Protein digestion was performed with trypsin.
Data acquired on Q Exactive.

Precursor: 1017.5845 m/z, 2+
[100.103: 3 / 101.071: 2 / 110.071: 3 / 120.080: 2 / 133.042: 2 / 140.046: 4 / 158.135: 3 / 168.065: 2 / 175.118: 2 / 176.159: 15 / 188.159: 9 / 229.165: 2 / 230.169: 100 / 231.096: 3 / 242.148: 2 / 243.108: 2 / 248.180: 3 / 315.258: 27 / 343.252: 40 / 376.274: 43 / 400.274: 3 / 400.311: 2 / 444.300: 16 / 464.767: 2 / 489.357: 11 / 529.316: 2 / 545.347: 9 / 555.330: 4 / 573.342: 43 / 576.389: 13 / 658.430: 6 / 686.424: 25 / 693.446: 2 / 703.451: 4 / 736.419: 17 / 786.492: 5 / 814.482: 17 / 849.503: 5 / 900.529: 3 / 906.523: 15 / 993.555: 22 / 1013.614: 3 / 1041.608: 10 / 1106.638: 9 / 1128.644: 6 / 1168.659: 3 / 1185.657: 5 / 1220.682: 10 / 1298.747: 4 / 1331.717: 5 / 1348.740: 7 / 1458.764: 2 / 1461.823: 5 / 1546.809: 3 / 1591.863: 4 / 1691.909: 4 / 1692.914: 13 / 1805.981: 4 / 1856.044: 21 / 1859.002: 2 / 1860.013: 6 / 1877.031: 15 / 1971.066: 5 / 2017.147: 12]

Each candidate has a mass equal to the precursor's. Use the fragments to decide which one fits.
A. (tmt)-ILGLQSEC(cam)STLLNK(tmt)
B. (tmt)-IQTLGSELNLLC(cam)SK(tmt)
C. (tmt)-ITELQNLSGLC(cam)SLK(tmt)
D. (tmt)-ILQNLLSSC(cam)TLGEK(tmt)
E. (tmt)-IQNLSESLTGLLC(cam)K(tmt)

C = (tmt)-ITELQNLSGLC(cam)SLK(tmt).

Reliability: almost certain
Peak identities: Q immonium (101.071) | C(cam) immonium (133.042) | whole tag (230.169) | int. TE (231.096) | int. LQ (242.148) | int. QN (243.108) | a1 (315.258) | b1 (343.252) | y1 (376.274) | b2 (444.300) | y2 (489.357) | a3 (545.347) | b3-H2O (555.330) | b3 (573.342) | y3 (576.389) | a4 (658.430) | b4 (686.424) | y4 (736.419) | a5 (786.492) | b5 (814.482) | y5 (849.503) | y6 (906.523) | y7 (993.555) | a7 (1013.614) | b7 (1041.608) | y8 (1106.638) | b8 (1128.644) | b9 (1185.657) | y9 (1220.682) | b10 (1298.747) | y10-NH3 (1331.717) | y10 (1348.740) | b11 (1458.764) | y11 (1461.823) | y13 (1691.909)